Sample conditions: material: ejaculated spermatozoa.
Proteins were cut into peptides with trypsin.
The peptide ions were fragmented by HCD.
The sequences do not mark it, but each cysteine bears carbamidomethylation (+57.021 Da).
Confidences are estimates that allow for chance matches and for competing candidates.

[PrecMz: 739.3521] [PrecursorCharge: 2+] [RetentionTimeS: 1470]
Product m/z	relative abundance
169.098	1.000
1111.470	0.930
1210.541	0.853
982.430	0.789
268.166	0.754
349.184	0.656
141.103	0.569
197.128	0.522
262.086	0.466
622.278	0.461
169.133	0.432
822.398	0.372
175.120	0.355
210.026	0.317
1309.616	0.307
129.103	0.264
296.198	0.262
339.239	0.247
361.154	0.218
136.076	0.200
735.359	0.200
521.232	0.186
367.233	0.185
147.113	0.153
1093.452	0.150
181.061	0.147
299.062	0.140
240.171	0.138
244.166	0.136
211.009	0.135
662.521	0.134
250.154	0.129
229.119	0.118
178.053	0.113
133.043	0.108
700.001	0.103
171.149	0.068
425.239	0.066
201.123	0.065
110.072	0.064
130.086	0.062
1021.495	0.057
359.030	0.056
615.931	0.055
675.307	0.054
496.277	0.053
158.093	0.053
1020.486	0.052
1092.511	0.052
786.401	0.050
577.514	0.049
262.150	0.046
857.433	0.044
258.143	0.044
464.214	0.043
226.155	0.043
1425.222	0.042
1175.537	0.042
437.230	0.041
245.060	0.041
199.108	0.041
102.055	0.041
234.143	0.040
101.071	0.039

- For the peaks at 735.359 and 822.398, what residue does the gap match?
  Observed difference: 87.039. Matching residue: serine (S). Residue mass: 87.032.

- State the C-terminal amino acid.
  Arginine, i.e. R.

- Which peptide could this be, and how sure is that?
  APVVECSITGDSSR (prob. 0.99)

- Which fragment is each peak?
  imm. E: 102.055
imm. C(cam): 133.043
a(2): 141.103
y(1)-NH3: 158.093
b(2): 169.098
internal PV-CO: 169.133
y(1): 175.120
internal PV: 197.128
internal SI: 201.123
internal VE: 229.119
a(3): 240.171
b(3)-H2O: 250.154
y(2): 262.150
b(3): 268.166
internal PVV: 296.198
a(4): 339.239
y(3): 349.184
internal CSI: 361.154
b(4): 367.233
internal PVVE: 425.239
y(4): 464.214
b(5): 496.277
y(5): 521.232
y(6): 622.278
y(7): 735.359
y(8): 822.398
y(9): 982.430
y(10)-H2O: 1093.452
y(10): 1111.470
y(11): 1210.541
y(12): 1309.616